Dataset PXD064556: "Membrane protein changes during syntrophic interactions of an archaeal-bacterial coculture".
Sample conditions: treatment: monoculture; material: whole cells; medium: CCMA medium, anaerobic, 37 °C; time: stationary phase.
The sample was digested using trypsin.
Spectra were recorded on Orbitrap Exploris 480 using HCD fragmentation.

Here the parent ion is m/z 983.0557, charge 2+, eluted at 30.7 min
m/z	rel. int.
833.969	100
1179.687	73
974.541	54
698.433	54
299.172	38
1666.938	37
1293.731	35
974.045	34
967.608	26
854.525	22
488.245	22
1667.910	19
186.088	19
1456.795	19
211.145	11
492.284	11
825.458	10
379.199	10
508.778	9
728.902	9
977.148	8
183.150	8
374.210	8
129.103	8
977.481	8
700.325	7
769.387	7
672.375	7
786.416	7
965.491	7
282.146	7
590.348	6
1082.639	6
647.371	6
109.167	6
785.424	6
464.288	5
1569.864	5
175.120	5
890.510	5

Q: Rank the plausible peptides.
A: QGIPLYNPDIGVPLGQRK - 0.99

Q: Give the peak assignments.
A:
129.103,y1-H2O
183.150,IP-CO internal
186.088,b2
211.145,IP internal
282.146,b3-NH3
299.172,b3
374.210,PLY internal
379.199,b4-NH3
492.284,b5-NH3
590.348,y11(2+)
647.371,y12(2+)
672.375,b6
698.433,y6
728.902,y13(2+)
769.387,b7-NH3
786.416,b7
825.458,y15-NH3(2+)
833.969,y15(2+)
854.525,y8
890.510,y16(2+)
967.608,y9
974.045,p-H2O(2+)
974.541,p-NH3(2+)
1082.639,y10
1179.687,y11
1293.731,y12
1456.795,y13
1666.938,y15

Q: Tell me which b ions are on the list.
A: b2, b3, b6 and b7.

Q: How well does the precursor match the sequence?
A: The error is +6.4 ppm relative to the theoretical m/z of 983.0494.

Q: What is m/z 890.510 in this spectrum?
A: That peak, m/z 890.510, is y16(2+): the last 16 residues (IPLYNPDIGVPLGQRK), charge 2+.